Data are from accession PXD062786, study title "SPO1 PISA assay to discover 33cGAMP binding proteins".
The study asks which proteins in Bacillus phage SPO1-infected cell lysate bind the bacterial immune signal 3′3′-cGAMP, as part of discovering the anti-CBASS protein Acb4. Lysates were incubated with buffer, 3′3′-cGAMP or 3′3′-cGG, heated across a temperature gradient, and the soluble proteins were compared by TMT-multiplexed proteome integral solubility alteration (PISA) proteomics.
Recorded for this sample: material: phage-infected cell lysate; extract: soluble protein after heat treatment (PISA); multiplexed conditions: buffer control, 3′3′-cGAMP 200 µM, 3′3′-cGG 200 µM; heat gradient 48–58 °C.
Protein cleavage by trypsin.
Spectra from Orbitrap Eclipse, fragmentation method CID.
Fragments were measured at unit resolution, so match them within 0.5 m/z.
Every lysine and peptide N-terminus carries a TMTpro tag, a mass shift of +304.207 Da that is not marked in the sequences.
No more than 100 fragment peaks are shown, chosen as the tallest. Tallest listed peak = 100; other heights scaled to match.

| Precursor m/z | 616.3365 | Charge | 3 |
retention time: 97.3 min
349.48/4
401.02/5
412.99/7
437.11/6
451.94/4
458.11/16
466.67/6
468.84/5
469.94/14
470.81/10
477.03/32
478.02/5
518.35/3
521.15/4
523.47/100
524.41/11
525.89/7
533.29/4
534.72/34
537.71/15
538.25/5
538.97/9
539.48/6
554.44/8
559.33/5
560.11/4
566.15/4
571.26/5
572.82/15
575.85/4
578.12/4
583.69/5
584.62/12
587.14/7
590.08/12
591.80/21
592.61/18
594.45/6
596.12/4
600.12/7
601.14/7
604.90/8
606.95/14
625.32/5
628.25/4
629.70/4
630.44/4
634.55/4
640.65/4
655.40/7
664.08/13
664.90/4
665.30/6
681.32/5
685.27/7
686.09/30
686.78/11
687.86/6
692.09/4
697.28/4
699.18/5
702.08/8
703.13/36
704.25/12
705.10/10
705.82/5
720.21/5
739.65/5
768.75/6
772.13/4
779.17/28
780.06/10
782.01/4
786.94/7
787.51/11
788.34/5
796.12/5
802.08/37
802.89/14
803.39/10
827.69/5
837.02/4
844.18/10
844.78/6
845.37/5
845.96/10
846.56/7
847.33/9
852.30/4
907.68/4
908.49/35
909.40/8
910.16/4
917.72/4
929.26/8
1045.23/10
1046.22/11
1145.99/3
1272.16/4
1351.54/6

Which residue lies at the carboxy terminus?
Arginine, R.

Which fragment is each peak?
437.11 is y3, 469.94 is b6^2, 477.03 is b2, 478.02 is b2 iso1, 523.47 is y8^2, 534.72 is b7^2, 572.82 is y9^2, 590.08 is b3, 664.08 is y5, 664.90 is y5 iso1, 703.13 is b4, 704.25 is b4 iso1, 779.17 is y6, 780.06 is y6 iso1, 787.51 is b11^2, 802.08 is b5, 802.89 is b5 iso1, 908.49 is y7, 909.40 is y7 iso1, 1045.23 is y8

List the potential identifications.
GDILVHEDVQYVR
Reliability: very high

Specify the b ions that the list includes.
b2, b3, b4, b5, b6, b7 and b11.

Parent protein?
Putative gene 39 protein (39, O48395), residues 85 to 97.

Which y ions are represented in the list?
y3, y5, y6, y7, y8 and y9.

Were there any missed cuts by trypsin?
There are none.